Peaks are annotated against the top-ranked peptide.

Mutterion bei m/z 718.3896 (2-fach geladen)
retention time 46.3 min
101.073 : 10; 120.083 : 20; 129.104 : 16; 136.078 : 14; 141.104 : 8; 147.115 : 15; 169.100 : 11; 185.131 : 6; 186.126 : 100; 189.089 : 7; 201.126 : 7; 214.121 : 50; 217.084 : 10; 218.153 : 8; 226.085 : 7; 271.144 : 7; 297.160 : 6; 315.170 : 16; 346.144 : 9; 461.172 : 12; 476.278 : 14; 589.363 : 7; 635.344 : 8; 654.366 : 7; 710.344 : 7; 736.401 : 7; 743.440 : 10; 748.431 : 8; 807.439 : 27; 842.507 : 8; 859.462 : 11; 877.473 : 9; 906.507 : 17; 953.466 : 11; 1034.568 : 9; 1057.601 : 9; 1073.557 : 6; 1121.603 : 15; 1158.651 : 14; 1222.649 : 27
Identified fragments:
- immonium Q, 101.073
- y(1)-H2O, 129.104
- y(1), 147.115
- a(2), 186.126
- internal TS, 189.089
- internal VT, 201.126
- b(2), 214.121
- b(3)-H2O, 297.160
- b(3), 315.170
- y(4), 476.278
- y(5), 589.363
- y(6), 736.401
- y(7)-CH4SO, 743.440
- y(7), 807.439
- y(8)-CH4SO, 842.507
- y(8), 906.507
- y(9), 1034.568
- y(10)-CH4SO, 1057.601
- y(10), 1121.603
- y(11)-CH4SO, 1158.651
- y(11), 1222.649
Assignment: NVTSQVAM[Oxidation]LSLEK
Chance of being right: 99%
Elemental formula: C60H106N16O22S
Error: +18.0 ppm
Source protein: Gamma-glutamyl phosphate reductase (proA, A0AB35FXQ0)
Position in protein: 14-26
Protein's organism: Leuconostoc gelidum
Neutral mass: 1434.765 Da
Stretches of unproven order: N1-V2, S10-E12

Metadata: The sample: material: bacterial cells; medium: meat simulation medium; time: exponential growth phase. The protease here was trypsin. Which instrument and fragmentation? Q Exactive HF-X and HCD.